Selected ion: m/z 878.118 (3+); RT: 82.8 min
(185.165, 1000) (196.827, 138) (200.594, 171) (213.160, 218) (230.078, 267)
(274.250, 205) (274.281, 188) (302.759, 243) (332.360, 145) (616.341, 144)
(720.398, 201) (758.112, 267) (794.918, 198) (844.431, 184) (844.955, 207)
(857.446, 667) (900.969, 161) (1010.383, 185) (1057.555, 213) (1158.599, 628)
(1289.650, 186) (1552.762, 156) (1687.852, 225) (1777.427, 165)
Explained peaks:
  720.398 y7+
  857.446 y8+ +H
  1057.555 y10+ +TV
  1158.599 y11+ +T
  1289.650 y12+ +M
  794.918 y15++ +EGL
  1687.852 y16+ +V
  844.431 y16++
  900.969 y17++ +I
  213.160 b2+ +VI
  185.165 a2+
  230.078 internal ND
What it could be:
1) VINDNFEIVEGLMTTVHATTATQK, 90%
Formula: C114H186N30O39S
Monoisotopic mass: 2631.3214 Da
Intensity explained: 65%
Backbone bonds with an ion: 9 of 23
Observed mass: 2631.332 Da

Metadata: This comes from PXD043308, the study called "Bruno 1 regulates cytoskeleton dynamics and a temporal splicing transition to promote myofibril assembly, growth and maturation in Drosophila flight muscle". The sample was obtained from Drosophila melanogaster. Sample details: material: flight muscle. The digest was prepared with trypsin. Tandem mass spectra were obtained on Q Exactive HF by means of HCD fragmentation.